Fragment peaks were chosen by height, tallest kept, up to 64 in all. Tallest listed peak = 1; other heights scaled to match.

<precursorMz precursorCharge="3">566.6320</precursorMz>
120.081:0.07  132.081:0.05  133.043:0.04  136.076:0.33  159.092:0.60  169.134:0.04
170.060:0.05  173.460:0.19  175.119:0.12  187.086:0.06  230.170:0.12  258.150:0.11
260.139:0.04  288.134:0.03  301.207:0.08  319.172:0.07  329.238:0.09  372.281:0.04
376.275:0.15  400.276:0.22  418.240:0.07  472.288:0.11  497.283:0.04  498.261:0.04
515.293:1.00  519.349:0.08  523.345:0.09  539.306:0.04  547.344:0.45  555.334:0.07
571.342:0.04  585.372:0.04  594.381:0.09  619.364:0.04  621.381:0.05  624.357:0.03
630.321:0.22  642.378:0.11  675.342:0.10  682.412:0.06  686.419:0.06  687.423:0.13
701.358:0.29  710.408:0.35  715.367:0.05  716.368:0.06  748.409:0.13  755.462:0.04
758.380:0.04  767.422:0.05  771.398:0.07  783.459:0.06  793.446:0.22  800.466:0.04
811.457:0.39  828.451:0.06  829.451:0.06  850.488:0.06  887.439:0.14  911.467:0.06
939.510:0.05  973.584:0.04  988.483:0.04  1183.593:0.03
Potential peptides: {"(tmt)-AVFYTWADPVGSR": "99%"}
Formula: C77[13C]4H117N18[15N]O21 | Calculated mass: 1696.8776 Da | Precursor mass error: -2.0 ppm | Matched intensity: 68% | Backbone bonds with an ion: 11 of 12 | From protein: Intermembrane lipid transfer protein VPS13A (VPS13A, Q96RL7) | Position in protein: 2444-2456 | Organism: Homo sapiens | Measured neutral mass: 1696.874 Da | Residues whose order the peaks leave open: G11-S12
Annotation:
- imm F, 120.08
- imm Y, 136.08
- imm W, 159.09
- y_1, 175.12
- tag ion, 230.17
- y_5 2+, 258.15
- int TW-CO, 260.14
- int TW, 288.13
- b_1, 301.21
- y_3, 319.17
- a_2, 372.28
- b_2, 400.28
- y_4, 418.24
- y_5-H2O, 497.28
- y_5, 515.29
- a_3, 519.35
- b_3, 547.34
- y_6, 630.32
- a_4, 682.41
- y_7, 701.36
- b_4, 710.41
- a_5, 783.46
- b_5-H2O, 793.45
- b_5, 811.46
- y_8, 887.44
- y_9, 988.48
- b_8, 1183.59
Apparently also in the isolation window: (tmt)-FLEEYLSSTPQR/3 at m/z 566.97, with b_3 619.36, y_6 675.34, b_4 748.41, b_5 911.47

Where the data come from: Organism: Homo sapiens. Experimental condition: material: sperm from semen; clinical group: normal. Proteolysis was carried out with trypsin. The fragmentation method was HCD, and the measurements were made on Orbitrap Fusion.